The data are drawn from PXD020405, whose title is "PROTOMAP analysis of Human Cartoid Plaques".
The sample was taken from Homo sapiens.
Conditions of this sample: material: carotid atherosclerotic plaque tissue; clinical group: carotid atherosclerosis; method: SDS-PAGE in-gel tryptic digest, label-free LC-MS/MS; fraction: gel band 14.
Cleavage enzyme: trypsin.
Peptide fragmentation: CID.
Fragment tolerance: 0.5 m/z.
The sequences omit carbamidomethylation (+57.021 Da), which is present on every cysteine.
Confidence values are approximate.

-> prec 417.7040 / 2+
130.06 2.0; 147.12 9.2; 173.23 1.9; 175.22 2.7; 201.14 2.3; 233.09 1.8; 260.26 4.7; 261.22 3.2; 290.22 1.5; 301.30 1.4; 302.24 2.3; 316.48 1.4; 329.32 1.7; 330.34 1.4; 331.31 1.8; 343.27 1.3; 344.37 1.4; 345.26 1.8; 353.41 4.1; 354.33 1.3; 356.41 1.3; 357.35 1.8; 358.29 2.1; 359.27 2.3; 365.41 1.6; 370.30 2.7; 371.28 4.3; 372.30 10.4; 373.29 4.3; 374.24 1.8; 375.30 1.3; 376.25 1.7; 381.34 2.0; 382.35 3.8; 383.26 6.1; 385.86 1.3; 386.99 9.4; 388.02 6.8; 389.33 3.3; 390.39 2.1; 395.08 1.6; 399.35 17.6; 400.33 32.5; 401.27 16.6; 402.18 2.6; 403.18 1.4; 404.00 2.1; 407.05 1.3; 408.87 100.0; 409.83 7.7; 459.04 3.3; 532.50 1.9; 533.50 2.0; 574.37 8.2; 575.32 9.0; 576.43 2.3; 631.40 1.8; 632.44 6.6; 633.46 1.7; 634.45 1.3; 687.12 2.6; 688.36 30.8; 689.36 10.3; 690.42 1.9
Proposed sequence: [+27.9949]-TMDQALK
Reliability: 85%
Lower-ranked matches: anything else, 15%
Molecular formula: C34H59N9O13S | Theoretical neutral mass: 833.3953 Da | Matched intensity: 47% | Backbone bonds with an ion: 4 of 6 | Precursor neutral mass: 833.393 Da
Annotation:
ion	m/z
y1	147.12
y2	260.26
y5	574.37
y6(2+)	353.41
b5	575.32
b6	688.36
b3-H2O	358.29
p-H2O(2+)	408.87
b5 isotope	576.43
b6 isotope	689.36